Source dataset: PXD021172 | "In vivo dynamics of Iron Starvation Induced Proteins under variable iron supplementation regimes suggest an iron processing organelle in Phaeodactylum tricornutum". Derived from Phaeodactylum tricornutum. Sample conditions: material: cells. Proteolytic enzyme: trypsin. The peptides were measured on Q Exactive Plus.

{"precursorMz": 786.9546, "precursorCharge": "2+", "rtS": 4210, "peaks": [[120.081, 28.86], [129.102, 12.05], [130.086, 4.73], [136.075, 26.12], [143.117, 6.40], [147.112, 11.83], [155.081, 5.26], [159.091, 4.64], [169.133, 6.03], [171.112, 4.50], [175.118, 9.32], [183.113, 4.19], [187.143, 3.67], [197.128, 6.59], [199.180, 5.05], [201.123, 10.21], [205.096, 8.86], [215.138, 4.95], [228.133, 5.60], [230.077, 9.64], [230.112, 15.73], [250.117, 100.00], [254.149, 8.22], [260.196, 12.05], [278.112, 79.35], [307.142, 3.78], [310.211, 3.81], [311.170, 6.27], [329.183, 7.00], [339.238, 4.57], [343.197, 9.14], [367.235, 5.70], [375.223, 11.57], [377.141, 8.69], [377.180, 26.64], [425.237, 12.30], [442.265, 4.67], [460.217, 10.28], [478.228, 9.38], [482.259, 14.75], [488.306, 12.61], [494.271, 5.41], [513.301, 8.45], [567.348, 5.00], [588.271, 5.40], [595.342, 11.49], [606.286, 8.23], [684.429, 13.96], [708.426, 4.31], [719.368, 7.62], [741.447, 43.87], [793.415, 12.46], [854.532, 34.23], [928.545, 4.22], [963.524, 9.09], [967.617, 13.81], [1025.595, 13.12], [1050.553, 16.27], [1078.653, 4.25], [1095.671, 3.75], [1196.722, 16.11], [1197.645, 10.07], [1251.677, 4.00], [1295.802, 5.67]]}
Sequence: [Carbamidomethyl]-GYVTQIIGPVLDIK (more likely than not)
Measured neutral mass: 1571.895 Da
Assignments:
- 147.112: y1
- 260.196: y2
- 375.223: y3
- 488.306: y4
- 684.429: y6
- 741.447: y7
- 854.532: y8
- 967.617: y9
- 1095.671: y10
- 1196.722: y11
- 278.112: b2
- 377.180: b3
- 478.228: b4
- 606.286: b5
- 719.368: b6
- 129.102: y1-H2O
- 130.086: y1-NH3
- 1078.653: y10-NH3
- 460.217: b4-H2O
- 588.271: b5-H2O
- 250.117: a2
- 143.117: IG-CO internal
- 155.081: GP internal
- 169.133: PV-CO internal
- 171.112: IG internal
- 183.113: VT-H2O internal
- 197.128: PV internal
- 201.123: VT internal
- 230.112: TQ internal
- 254.149: GPV internal
- 310.211: PVL internal
- 311.170: VTQ-H2O internal
- 329.183: VTQ internal
- 343.197: TQI internal
- 367.235: IGPV internal
- 425.237: PVLD internal
- 442.265: VTQI internal
- 136.075: immonium Y